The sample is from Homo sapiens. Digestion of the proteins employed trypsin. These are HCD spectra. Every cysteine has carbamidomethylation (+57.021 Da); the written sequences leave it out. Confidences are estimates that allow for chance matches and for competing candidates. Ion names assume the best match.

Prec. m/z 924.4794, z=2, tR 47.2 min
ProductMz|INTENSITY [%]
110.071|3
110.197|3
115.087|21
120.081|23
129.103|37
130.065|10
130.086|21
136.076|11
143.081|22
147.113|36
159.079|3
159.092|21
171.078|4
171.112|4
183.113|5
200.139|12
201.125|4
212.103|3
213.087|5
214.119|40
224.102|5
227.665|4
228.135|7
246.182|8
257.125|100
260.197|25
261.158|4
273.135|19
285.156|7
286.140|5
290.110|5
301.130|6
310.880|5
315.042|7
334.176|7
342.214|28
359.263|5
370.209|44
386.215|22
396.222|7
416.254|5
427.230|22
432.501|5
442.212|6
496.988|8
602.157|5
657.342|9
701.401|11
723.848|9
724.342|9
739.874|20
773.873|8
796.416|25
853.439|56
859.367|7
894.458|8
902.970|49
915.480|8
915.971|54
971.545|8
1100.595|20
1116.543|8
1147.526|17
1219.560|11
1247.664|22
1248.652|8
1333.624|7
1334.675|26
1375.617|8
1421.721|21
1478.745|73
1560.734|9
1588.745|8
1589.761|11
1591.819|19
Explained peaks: a1 at 115.087; imm. F at 120.081; y1-H2O at 129.103; y1-NH3 at 130.086; b1 at 143.081; y1 at 147.113; int IG at 171.112; int NI-CO at 200.139; int NV at 214.119; int NI at 228.135; b2 at 257.125; y2 at 260.197; int NIG at 285.156; a3 at 342.214; y3 at 359.263; b3 at 370.209; b4 at 427.230; int PMNV at 442.212; y6 at 701.401; y13²⁺ at 739.874; y14²⁺ at 796.416; y15²⁺ at 853.439; y8 at 971.545; y9 at 1100.595; y10 at 1247.664; y12 at 1421.721; y13 at 1478.745; b14 at 1588.745; b14+i at 1589.761; y14 at 1591.819
Best match: (carb)-VNIGSSFENRPMNVLK
ID confidence: near certain, 99%
Formula: C79H130N24O25S; Calculated mass: 1846.9360 Da; Mass error: +4.5 ppm; Bonds covered: 11 of 15; Protein: Carboxypeptidase A2 (CPA2, P48052); Position in protein: 147-162; Measured neutral mass: 1846.944 Da